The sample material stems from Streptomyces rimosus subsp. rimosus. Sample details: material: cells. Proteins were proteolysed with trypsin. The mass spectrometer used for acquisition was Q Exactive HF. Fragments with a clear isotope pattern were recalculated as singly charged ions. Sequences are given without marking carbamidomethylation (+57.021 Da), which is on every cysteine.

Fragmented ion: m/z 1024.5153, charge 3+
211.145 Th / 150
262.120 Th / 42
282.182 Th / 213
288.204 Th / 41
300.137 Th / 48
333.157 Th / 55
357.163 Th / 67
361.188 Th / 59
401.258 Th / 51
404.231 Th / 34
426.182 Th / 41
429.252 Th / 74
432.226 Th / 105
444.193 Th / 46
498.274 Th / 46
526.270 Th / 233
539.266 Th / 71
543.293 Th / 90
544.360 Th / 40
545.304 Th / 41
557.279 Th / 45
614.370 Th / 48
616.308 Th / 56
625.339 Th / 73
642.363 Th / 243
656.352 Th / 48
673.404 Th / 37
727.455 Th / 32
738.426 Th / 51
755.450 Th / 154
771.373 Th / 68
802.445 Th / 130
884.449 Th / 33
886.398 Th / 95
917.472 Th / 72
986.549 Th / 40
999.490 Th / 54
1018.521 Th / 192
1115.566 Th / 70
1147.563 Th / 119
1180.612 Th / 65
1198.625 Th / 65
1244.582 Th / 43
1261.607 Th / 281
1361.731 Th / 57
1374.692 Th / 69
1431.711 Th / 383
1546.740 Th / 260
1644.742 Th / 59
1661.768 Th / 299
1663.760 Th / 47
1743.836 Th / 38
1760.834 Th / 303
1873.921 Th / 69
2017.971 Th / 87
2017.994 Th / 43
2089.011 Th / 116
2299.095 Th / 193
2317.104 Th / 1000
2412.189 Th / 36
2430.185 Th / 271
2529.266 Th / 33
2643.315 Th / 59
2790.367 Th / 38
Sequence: PIAFNVLPMAGSIVDDGLNETDEEQKLR
Probability: 0.99
Modifications: none
Calculated monoisotopic mass: 3070.5281 Da
Precursor mass error: -1.3 ppm
Matched intensity: 88%
Cleavages seen: 22 of 27
From protein: Aspartate-semialdehyde dehydrogenase (asd2, A0ABY3Z7M0)
Organism: Streptomyces rimosus
Observed mass: 3070.524 Da
Order taken from the database: P1-I2, P8-M9, G11-S12, Q25-K26, L27-R28
Assignments: b2 (211.145) | FN internal (262.120) | b3 (282.182) | y2 (288.204) | PMA internal (300.137) | AFN internal (333.157) | PMAG internal (357.163) | FNV internal (361.188) | a4 (401.258) | b4 (429.252) | AFNV internal (432.226) | PMAGS internal (444.193) | b5-NH3 (526.270) | b5 (543.293) | y4 (544.360) | PMAGSI internal (557.279) | a6 (614.370) | b6-NH3 (625.339) | b6 (642.363) | y5 (673.404) | a7 (727.455) | b7-NH3 (738.426) | b7 (755.450) | y6 (802.445) | y7 (917.472) | y8 (1018.521) | y9 (1147.563) | b12-H2O (1180.612) | b12 (1198.625) | y10-NH3 (1244.582) | y10 (1261.607) | y11 (1374.692) | y12 (1431.711) | y13 (1546.740) | y14-NH3 (1644.742) | y14 (1661.768) | y15 (1760.834) | y16 (1873.921) | y18 (2017.971) | y19 (2089.011) | y21-H2O (2299.095) | y21 (2317.104) | y22-H2O (2412.189) | y22 (2430.185) | y23 (2529.266) | y24 (2643.315) | y25 (2790.367)